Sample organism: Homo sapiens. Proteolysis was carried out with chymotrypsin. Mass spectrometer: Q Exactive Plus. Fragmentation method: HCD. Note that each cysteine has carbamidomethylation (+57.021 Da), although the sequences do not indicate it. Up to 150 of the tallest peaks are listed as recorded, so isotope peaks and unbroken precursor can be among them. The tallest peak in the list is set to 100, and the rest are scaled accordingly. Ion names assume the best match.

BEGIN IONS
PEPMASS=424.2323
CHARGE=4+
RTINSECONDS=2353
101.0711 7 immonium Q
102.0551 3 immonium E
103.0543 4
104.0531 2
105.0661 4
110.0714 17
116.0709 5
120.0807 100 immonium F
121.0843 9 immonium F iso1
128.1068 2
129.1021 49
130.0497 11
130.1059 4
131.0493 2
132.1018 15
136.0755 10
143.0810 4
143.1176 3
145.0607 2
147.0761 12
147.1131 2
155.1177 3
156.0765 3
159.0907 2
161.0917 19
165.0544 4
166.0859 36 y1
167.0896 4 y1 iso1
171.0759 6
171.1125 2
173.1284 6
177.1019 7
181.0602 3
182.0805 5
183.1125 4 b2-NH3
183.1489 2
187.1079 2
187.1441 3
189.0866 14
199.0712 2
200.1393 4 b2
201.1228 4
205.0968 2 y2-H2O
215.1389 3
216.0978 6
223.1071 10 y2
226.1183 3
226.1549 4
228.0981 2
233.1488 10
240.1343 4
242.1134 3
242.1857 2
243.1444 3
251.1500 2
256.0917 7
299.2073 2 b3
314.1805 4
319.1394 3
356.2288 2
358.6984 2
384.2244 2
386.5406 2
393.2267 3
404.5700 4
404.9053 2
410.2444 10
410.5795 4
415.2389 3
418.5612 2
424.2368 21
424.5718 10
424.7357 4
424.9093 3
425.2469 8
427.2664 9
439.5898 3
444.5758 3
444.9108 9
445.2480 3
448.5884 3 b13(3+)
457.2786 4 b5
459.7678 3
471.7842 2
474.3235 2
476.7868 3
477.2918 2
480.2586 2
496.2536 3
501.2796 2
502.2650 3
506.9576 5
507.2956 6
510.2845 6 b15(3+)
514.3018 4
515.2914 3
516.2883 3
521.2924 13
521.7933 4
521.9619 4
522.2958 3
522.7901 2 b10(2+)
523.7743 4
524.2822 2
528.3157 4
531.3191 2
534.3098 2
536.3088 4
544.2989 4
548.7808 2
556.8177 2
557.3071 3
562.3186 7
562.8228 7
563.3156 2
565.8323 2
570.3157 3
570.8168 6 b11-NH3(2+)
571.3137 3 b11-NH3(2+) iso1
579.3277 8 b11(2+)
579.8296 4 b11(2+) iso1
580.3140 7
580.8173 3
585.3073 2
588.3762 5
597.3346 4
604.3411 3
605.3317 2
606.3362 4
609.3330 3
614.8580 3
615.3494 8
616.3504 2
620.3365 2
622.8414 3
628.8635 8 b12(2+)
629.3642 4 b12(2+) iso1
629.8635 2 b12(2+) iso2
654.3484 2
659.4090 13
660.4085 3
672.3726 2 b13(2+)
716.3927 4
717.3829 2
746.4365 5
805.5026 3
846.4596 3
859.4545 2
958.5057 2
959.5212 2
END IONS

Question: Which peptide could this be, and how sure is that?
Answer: KAVSAKSKEDLVSQGF
P(correct): 99%

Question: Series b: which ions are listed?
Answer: b2, b3, b5, b10, b11, b12, b13 and b15.